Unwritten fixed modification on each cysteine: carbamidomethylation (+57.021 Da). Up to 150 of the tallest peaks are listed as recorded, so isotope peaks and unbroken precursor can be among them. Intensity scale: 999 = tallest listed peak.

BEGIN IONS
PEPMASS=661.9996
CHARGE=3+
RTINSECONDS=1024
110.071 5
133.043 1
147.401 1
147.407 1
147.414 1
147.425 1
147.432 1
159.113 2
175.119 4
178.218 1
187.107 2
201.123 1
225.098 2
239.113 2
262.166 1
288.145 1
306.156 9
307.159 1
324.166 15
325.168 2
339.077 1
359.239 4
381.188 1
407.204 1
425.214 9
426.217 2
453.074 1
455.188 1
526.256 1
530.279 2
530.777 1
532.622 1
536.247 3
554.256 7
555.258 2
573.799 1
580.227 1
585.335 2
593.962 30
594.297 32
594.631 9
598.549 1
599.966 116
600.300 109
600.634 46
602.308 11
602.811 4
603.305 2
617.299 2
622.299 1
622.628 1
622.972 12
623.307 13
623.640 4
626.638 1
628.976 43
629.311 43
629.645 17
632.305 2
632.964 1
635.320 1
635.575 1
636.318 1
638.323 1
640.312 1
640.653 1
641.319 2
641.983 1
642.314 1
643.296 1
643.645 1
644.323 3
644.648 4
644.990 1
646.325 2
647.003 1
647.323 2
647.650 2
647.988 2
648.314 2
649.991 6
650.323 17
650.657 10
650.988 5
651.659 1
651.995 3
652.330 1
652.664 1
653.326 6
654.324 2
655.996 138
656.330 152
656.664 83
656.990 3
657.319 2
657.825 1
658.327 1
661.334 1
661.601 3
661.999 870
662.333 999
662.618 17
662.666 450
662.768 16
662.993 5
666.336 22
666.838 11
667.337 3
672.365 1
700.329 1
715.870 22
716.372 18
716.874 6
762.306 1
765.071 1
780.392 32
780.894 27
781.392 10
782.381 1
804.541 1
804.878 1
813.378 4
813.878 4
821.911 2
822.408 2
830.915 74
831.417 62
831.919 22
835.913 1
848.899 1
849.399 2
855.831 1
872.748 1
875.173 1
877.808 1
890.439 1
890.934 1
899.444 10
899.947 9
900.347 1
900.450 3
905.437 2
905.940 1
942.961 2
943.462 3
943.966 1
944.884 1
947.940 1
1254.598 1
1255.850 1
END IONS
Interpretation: VSHTEVQGSGSSRSPEALR
Confidence: 99%
Competing matches: none in contention
Modified residues: none; Molecular formula: C80H134N28O31; Precursor mass error: -0.0 ppm; Intensity explained: 93%; Backbone bonds with an ion: 14 of 18; Precursor neutral mass: 1982.977 Da
What each peak is:
110.07	imm(H)
159.11	a2+
175.12	y1+
187.11	b2+
225.10	internal-SH
239.11	internal-HT
306.16	b3-H2O+
307.16	b3-H2O+ isotope
324.17	b3+
325.17	b3+ isotope
359.24	y3+
407.20	b4-H2O+
425.21	b4+
426.22	b4+ isotope
455.19	internal-SHTE
530.28	y10++
530.78	y10++ isotope
536.25	b5-H2O+
554.26	b5+
555.26	b5+ isotope
573.80	y11++
585.34	y5+
599.97	y17+++
600.30	y17+++ isotope
600.63	y17+++ 2nd isotope
602.31	y12++
602.81	y12++ isotope
628.98	y18+++
629.31	y18+++ isotope
629.65	y18+++ 2nd isotope
635.32	b6-H2O+
653.33	b6+
654.32	b6+ isotope
656.00	precursor-H2O+++
656.33	precursor-H2O+++ isotope
656.66	precursor-H2O+++ 2nd isotope
662.00	precursor+++
662.33	precursor+++ isotope
662.67	precursor+++ 2nd isotope
666.34	y13++
666.84	y13++ isotope
667.34	y13++ 2nd isotope
672.37	y6+
700.33	b14++
715.87	y14++
716.37	y14++ isotope
716.87	y14++ 2nd isotope
780.39	y15++
780.89	y15++ isotope
781.39	y15++ 2nd isotope
813.38	b16++
813.88	b16++ isotope
821.91	y16-H2O++
822.41	y16-H2O++ isotope
830.92	y16++
831.42	y16++ isotope
831.92	y16++ 2nd isotope
848.90	b17++
849.40	b17++ isotope
890.44	y17-H2O++
890.93	y17-H2O++ isotope
899.44	y17++
899.95	y17++ isotope
900.45	y17++ 2nd isotope
905.44	b18++
905.94	b18++ isotope
942.96	y18++
943.46	y18++ isotope
943.97	y18++ 2nd isotope

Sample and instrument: Experimental condition: run type: standard. Fragmentation | HCD. The peptides are synthetic standards.